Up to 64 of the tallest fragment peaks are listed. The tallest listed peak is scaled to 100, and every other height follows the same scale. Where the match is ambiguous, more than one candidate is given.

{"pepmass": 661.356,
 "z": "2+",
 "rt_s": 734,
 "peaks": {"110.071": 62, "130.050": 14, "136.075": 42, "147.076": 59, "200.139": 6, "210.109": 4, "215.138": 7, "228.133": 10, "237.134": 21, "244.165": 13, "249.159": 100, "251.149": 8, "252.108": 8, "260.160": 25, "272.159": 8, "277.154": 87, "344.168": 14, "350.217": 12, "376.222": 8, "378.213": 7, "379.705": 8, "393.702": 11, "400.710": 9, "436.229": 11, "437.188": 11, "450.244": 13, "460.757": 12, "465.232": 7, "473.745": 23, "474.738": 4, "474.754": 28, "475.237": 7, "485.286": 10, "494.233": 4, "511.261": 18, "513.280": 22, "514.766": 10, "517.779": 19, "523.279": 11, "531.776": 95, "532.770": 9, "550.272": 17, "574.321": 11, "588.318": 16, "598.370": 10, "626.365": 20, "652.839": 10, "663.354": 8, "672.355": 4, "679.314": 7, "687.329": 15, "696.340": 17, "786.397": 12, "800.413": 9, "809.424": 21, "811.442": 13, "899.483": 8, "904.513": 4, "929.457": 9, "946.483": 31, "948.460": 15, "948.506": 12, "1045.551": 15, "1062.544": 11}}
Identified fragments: [(110.07, "imm. H"), (130.05, "y1-NH3"), (136.08, "imm. Y"), (147.08, "y1"), (200.14, "int. NL-CO"), (228.13, "int. NL"), (237.13, "int. VH"), (249.16, "a2"), (251.15, "int. HL"), (252.11, "int. HN"), (260.16, "y2"), (277.15, "b2"), (350.22, "int. IVH"), (376.22, "b3"), (436.23, "int. HLGQ"), (437.19, "int. GQHN"), (465.23, "y8-NH3(2+)"), (473.75, "y8(2+)"), (474.75, "b8(2+)"), (485.29, "a4"), (494.23, "y4-NH3"), (511.26, "y4"), (513.28, "b4"), (514.77, "y9-NH3(2+)"), (523.28, "y9(2+)"), (531.78, "b9(2+)"), (588.32, "b10(2+)"), (598.37, "a5"), (626.37, "b5"), (652.84, "precursor-NH3(2+)"), (679.31, "y6-NH3"), (696.34, "y6"), (809.42, "y7"), (811.44, "b7"), (929.46, "y8-NH3"), (946.48, "y8"), (948.51, "b8"), (1045.55, "y9"), (1062.54, "b9")]
Proposed peptide: YIVHLGQHNLQ
How sure: firm, 99%
Mods: none | Chemical formula: C60H92N18O16 | Explained intensity: 79% | Bonds covered: 8 of 10 | Observed mass: 1320.697 Da | Stretches of unproven order: Y1-I2, G6-Q7

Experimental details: Biological source: Homo sapiens. The experiment used HCD for fragmentation.